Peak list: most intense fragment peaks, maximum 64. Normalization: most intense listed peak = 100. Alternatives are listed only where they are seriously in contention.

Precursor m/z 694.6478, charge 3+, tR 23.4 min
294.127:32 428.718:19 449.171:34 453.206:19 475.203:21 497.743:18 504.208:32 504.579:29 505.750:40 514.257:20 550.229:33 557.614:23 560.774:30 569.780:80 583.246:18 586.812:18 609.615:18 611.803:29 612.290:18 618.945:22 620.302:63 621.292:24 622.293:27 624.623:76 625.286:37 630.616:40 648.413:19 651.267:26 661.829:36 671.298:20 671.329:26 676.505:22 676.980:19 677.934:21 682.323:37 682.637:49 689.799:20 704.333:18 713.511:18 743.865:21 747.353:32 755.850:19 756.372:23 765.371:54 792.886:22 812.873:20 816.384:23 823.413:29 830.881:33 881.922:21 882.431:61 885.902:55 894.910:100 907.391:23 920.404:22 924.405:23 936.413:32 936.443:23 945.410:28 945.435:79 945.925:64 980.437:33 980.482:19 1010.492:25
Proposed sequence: GKHTEESIQQTTTSMETSS (0.90)
Mods: none
Monoisotopic mass: 2080.9219 Da
Error: -0.2 ppm
Share of listed intensity explained: 35%
Backbone bonds with an ion: 7 of 18
From protein: Ribosomal protein L26 (B3G4T2)
Stretches of unproven order: G1-E6, S7-I8, T12-E16
Annotated peaks: 294.127 = y3; 449.171 = int. TSME; 505.750 = b9^2+; 560.774 = b10-H2O^2+; 569.780 = b10^2+; 620.302 = b11^2+; 661.829 = b12-H2O^2+; 682.323 = b6; 882.431 = b8; 885.902 = b16-H2O^2+; 894.910 = b16^2+; 945.435 = b17^2+; 980.437 = b18-NH3^2+; 1010.492 = b9

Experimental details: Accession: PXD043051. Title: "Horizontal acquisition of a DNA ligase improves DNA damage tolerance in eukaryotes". Origin (species): Adineta vaga. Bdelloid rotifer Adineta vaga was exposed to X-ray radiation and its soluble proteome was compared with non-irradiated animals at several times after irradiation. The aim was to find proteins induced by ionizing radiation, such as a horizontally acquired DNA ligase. Experimental condition: material: whole animal soluble protein extract. Enzyme: trypsin. The measurements were made on timsTOF Pro.